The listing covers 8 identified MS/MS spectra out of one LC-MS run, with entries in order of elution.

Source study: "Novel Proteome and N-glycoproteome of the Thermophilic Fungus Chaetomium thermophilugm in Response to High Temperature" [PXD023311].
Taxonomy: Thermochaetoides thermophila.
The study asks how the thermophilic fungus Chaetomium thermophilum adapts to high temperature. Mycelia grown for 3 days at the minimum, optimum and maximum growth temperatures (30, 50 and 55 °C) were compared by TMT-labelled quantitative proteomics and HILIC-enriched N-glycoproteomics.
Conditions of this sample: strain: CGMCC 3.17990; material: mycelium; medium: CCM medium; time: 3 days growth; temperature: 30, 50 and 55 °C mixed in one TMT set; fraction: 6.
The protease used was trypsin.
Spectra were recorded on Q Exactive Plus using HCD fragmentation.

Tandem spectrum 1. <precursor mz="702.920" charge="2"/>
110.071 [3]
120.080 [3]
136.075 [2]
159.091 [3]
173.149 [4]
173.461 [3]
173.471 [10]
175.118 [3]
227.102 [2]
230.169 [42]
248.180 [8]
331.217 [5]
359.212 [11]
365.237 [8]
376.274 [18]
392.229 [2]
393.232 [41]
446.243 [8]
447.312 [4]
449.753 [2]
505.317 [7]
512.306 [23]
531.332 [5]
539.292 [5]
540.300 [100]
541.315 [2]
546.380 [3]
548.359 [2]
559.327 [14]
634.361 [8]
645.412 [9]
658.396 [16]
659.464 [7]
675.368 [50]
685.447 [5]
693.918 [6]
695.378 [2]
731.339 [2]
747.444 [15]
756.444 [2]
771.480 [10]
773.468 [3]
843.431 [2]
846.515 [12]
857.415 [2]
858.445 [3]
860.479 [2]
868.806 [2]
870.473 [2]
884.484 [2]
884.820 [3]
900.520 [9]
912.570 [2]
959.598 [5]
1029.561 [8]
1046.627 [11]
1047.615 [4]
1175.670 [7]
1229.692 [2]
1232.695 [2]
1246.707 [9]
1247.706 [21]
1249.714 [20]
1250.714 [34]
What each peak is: 230.169 [cleaved tag]; 376.274 [y(1)]; 658.396 [b(4)]; 747.444 [y(4)]; 559.327 [b(3)]; 846.515 [y(5)]; 1046.627 [y(7)]; 359.212 [b(1)]; 771.480 [b(5)]; 900.520 [b(6)]; 634.361 [y(3)]; 446.243 [b(2)]; 1029.561 [b(7)]; 505.317 [y(2)]; 693.918 [p-18^2+]; 959.598 [y(6)]; 531.332 [a(3)]; 331.217 [a(1)]; 541.315 [b(3)-18]
Sequence: (+229.16)-ESIVLEEK(+229.16) [very strong]

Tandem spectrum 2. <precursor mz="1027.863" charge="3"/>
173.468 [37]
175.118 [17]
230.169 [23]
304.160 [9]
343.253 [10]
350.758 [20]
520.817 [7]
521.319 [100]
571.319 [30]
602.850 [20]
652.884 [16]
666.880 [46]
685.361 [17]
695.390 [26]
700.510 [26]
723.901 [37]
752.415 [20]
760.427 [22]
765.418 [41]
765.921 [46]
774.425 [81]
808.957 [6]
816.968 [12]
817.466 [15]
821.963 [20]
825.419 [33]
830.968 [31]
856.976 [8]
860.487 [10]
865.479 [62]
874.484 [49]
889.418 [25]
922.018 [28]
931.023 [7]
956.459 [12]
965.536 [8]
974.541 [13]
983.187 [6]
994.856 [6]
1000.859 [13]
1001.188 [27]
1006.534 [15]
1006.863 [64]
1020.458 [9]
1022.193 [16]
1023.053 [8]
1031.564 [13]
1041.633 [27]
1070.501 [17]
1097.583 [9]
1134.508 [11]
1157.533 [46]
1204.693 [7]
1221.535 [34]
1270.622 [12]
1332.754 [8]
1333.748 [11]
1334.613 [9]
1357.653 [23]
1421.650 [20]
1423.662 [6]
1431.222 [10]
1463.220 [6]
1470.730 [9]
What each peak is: 521.319 [b(5)^2+]; 774.425 [b(10)^2+]; 865.479 [b(12)-18^2+]; 874.484 [b(12)^2+]; 765.921 [b(10)-18^2+ 13C]; 1157.533 [y(11)-64]; 666.880 [b(7)^2+]; 765.418 [b(10)-18^2+]; 723.901 [b(9)^2+]; 1221.535 [y(11)]; 825.419 [y(8)-64]; 830.968 [b(11)^2+]; 571.319 [y(5)]; 922.018 [b(13)-18^2+]; 1041.633 [b(5)]; 700.510 [b(2)]; 695.390 [b(8)^2+]; 889.418 [y(8)]; 230.169 [cleaved tag]; 1357.653 [y(13)-64]; 602.850 [b(6)^2+]; 350.758 [b(2)^2+]; 1421.650 [y(13)]; 821.963 [b(11)-18^2+]; 175.118 [y(1)]; 685.361 [y(6)]; 1070.501 [y(10)-64]; 1022.193 [p-17^3+]; 1006.534 [p-64^3+]; 1031.564 [b(15)^2+]; 974.541 [b(14)^2+]; 956.459 [y(9)-64]; 1270.622 [y(12)-64]; 1134.508 [y(10)]; 1333.748 [b(7) 13C]; 343.253 [b(1)]; 1334.613 [y(12)]; 304.160 [y(2)]; 1020.458 [y(9)]; 1470.730 [y(14)-64]; 965.536 [b(14)-18^2+]; 1332.754 [b(7)]; 1023.053 [b(15)-17^2+]; 1204.693 [b(6)]; 931.023 [b(13)^2+]
Sequence: (+229.16)-LK(+229.16)PEDYQGGTISISNMGM(+15.99)NPAVER [strong]

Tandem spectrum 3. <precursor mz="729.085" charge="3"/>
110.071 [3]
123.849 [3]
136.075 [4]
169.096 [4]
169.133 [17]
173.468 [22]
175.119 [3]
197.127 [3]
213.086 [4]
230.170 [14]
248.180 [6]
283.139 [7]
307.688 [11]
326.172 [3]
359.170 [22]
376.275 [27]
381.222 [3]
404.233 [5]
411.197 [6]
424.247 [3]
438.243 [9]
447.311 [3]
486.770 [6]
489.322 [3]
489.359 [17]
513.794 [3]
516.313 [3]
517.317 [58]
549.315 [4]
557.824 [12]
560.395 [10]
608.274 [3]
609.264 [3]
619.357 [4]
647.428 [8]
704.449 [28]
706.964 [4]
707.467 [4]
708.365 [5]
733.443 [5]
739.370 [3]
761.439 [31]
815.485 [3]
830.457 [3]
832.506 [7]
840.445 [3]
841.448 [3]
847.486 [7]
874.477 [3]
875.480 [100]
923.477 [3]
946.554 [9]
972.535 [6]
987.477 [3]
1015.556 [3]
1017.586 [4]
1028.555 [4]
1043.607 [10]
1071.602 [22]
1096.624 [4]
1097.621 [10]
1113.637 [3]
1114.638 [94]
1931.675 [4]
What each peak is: 875.480 [b(6)]; 1114.638 [y(9)]; 517.317 [b(3)]; 761.439 [b(5)]; 704.449 [y(5)]; 376.275 [y(1)]; 1071.602 [b(8)]; 359.170 [internal-PFN]; 489.359 [y(2)]; 169.133 [internal-PV-28]; 230.170 [cleaved tag]; 557.824 [y(9)^2+]; 560.395 [y(3)]; 1043.607 [a(8)]; 1097.621 [y(9)-17]; 946.554 [y(7)]; 647.428 [y(4)]; 847.486 [a(6)]; 832.506 [y(6)]; 283.139 [internal-PAN]; 411.197 [internal-PANQ]; 972.535 [b(7)]; 404.233 [b(2)]; 733.443 [a(5)]; 1017.586 [y(8)]; 1096.624 [y(9)-18]; 549.315 [y(9)-17^2+]; 169.096 [internal-PA]; 489.322 [a(3)]; 197.127 [internal-PV]; 815.485 [y(6)-17]
Sequence: (+229.16)-SSLPFNPVPANQGSAIK(+229.16) [very strong]

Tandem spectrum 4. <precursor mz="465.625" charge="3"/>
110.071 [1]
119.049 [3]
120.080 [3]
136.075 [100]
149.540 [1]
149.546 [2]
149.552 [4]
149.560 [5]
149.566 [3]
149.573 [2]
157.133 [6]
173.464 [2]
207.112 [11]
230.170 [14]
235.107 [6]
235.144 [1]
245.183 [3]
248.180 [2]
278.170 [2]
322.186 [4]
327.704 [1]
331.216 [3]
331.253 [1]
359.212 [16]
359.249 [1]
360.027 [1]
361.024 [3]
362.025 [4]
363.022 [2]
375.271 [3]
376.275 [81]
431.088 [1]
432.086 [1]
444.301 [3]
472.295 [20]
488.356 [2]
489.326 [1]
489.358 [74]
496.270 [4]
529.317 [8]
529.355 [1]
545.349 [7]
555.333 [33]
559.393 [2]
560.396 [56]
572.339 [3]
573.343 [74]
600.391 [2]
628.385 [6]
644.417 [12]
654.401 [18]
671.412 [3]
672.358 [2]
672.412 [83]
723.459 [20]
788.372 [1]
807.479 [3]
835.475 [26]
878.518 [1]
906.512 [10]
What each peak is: 136.075 [imm. Y]; 672.412 [b(4)]; 376.275 [y(1)]; 573.343 [b(3)]; 489.358 [y(2)]; 560.396 [y(3)]; 555.333 [b(3)-18]; 835.475 [b(5)]; 723.459 [y(4)]; 472.295 [b(2)]; 654.401 [b(4)-18]; 359.212 [b(1)]; 230.170 [cleaved tag]; 644.417 [a(4)]; 207.112 [internal-YA-28]; 906.512 [b(6)]; 545.349 [a(3)]; 235.107 [internal-YA]; 807.479 [a(5)]; 444.301 [a(2)]; 331.216 [a(1)]; 245.183 [y(2)^2+]; 359.249 [y(1)-17]; 878.518 [a(6)]
Sequence: (+229.16)-ELTVYALK(+229.16) [very strong]

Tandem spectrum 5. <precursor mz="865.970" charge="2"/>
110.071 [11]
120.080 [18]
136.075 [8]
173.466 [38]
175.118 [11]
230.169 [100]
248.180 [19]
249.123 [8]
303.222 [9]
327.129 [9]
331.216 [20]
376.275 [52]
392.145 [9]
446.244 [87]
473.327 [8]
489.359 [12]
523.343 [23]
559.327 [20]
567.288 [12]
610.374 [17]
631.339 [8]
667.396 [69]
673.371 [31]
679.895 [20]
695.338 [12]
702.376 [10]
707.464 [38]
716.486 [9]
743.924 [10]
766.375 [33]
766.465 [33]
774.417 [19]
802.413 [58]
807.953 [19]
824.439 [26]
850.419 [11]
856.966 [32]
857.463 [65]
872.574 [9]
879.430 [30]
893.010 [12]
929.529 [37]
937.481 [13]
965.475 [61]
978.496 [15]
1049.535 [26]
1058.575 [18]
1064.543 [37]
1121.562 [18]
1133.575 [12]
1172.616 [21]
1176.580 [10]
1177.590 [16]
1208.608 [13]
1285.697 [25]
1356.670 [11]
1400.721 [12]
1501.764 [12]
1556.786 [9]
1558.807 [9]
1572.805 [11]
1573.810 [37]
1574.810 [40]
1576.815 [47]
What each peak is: 230.169 [cleaved tag]; 446.244 [b(2)]; 667.396 [y(4)]; 857.463 [p-17^2+]; 965.475 [b(6)]; 802.413 [b(5)]; 376.275 [y(1)]; 929.529 [y(6)]; 1064.543 [b(7)]; 766.465 [y(5)]; 856.966 [p-18^2+]; 673.371 [b(4)]; 1285.697 [y(9)]; 523.343 [y(2)]; 1172.616 [y(8)]; 331.216 [b(1)]; 559.327 [b(3)]; 774.417 [a(5)]; 1058.575 [y(7)]; 120.080 [imm. F]; 1121.562 [b(8)]; 610.374 [y(3)]; 937.481 [a(6)]; 1400.721 [y(10)]; 303.222 [a(1)]; 136.075 [imm. Y]
Sequence: (+229.16)-TDLNEYVGSFK(+229.16) [very strong]

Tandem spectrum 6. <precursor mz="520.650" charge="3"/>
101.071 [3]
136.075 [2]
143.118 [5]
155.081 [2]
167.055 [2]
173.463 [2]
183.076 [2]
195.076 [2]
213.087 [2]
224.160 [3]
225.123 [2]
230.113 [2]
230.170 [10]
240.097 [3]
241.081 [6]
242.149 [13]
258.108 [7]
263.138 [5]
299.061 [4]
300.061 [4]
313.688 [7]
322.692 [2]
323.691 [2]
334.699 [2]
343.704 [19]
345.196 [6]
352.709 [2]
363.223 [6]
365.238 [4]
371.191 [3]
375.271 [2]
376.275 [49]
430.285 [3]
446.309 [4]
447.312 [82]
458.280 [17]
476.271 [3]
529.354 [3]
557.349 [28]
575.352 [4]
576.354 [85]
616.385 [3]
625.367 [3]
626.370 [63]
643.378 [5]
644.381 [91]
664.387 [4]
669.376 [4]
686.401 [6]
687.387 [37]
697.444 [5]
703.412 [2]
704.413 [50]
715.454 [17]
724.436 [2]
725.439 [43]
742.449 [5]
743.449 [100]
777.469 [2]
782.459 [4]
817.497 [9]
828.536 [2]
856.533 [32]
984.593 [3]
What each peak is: 743.449 [b(5)]; 644.381 [b(4)]; 576.354 [y(3)]; 447.312 [y(2)]; 626.370 [b(4)-18]; 704.413 [y(4)]; 376.275 [y(1)]; 725.439 [b(5)-18]; 687.387 [y(4)-17]; 856.533 [b(6)]; 557.349 [b(3)]; 343.704 [y(4)-18^2+]; 715.454 [a(5)]; 458.280 [b(2)]; 242.149 [internal-LQ]; 230.170 [cleaved tag]; 817.497 [y(5)]; 258.108 [internal-QE]; 686.401 [y(4)-18]; 345.196 [b(1)]; 224.160 [y(2)^2+]; 984.593 [b(7)]; 430.285 [a(2)]; 101.071 [imm. Q]; 240.097 [internal-QE-18]; 529.354 [a(3)]; 616.385 [a(4)]; 371.191 [internal-LQE]; 230.113 [internal-QE-28]; 828.536 [a(6)]; 352.709 [y(4)^2+]
Sequence: (+229.16)-DLVSVLQEAK(+229.16) [very strong]

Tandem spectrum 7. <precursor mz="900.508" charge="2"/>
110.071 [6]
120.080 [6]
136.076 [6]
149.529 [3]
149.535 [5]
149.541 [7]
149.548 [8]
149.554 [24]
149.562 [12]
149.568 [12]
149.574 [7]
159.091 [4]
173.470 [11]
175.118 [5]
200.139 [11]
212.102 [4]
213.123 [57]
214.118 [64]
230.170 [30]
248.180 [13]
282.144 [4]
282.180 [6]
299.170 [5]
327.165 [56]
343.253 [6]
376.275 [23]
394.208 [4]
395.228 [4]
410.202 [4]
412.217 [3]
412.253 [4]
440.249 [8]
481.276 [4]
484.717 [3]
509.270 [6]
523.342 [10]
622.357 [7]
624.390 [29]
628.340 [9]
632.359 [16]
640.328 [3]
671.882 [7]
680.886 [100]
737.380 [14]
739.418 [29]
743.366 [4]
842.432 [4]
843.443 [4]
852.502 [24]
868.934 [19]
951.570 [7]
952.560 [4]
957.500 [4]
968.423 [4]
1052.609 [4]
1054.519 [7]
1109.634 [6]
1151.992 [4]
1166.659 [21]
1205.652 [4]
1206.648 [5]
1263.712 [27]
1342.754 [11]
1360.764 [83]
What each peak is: 680.886 [y(11)^2+]; 1360.764 [y(11)]; 214.118 [internal-VN]; 213.123 [b(2)]; 327.165 [b(3)]; 230.170 [cleaved tag]; 739.418 [y(4)]; 624.390 [y(3)]; 1263.712 [y(10)]; 852.502 [y(5)]; 376.275 [y(1)]; 1166.659 [y(9)]; 632.359 [y(10)^2+]; 1342.754 [y(11)-18]; 523.342 [y(2)]; 440.249 [b(4)]; 951.570 [y(6)]; 671.882 [y(11)-18^2+]; 509.270 [internal-PPGGTV]; 120.080 [imm. F]; 1109.634 [y(8)]; 299.170 [a(3)]; 1052.609 [y(7)]; 412.253 [a(4)]; 410.202 [internal-PPGGT]; 212.102 [internal-PGG]; 412.217 [internal-PGGTV]
Sequence: (+42.01)-AVNIPPGGTVIDTFK(+229.16) [very strong]

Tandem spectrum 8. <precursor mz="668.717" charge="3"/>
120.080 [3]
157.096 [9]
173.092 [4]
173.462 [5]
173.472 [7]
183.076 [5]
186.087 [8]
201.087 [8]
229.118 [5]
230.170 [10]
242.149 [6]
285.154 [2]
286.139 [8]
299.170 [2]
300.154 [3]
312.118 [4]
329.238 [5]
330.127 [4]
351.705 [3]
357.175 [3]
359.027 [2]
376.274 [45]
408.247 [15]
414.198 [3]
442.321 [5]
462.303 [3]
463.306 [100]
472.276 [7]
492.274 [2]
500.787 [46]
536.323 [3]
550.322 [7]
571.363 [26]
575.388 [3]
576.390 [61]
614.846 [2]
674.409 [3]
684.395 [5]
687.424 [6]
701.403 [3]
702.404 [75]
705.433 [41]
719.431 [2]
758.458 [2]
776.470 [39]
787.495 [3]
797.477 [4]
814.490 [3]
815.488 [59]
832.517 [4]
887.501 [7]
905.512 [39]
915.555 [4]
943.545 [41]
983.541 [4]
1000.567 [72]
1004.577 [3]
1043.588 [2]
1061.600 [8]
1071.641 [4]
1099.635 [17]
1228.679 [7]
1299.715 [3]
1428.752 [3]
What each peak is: 463.306 [y(2)]; 702.404 [b(4)]; 1000.567 [b(7)]; 576.390 [y(3)]; 815.488 [b(5)]; 376.274 [y(1)]; 705.433 [y(4)]; 943.545 [b(6)]; 776.470 [y(5)]; 905.512 [y(6)]; 571.363 [b(3)]; 1099.635 [b(8)]; 230.170 [cleaved tag]; 157.096 [internal-GV]; 186.087 [internal-QG]; 201.087 [internal-EA]; 286.139 [internal-GVE]; 1061.600 [y(8)]; 1228.679 [b(9)]; 887.501 [y(6)-18]; 687.424 [y(4)-18]; 242.149 [internal-LQ]; 229.118 [internal-VE]; 329.238 [b(1)]; 442.321 [b(2)]; 684.395 [b(4)-18]; 183.076 [internal-EA-18]; 173.092 [internal-EA-28]; 1071.641 [a(8)]; 797.477 [b(5)-18]; 915.555 [a(6)]; 983.541 [b(7)-17]; 330.127 [internal-EAE]; 312.118 [internal-EAE-18]; 357.175 [internal-GVEA]; 674.409 [a(4)]; 787.495 [a(5)]; 414.198 [internal-QGVE]; 1428.752 [b(11)]; 1299.715 [b(10)]; 300.154 [internal-VEA]; 1004.577 [y(7)]; 285.154 [internal-QGV]; 299.170 [internal-LQG]; 758.458 [y(5)-18]; 1043.588 [y(8)-18]
Sequence: (+229.16)-VLEMLQGVEAELSK(+229.16) [very strong]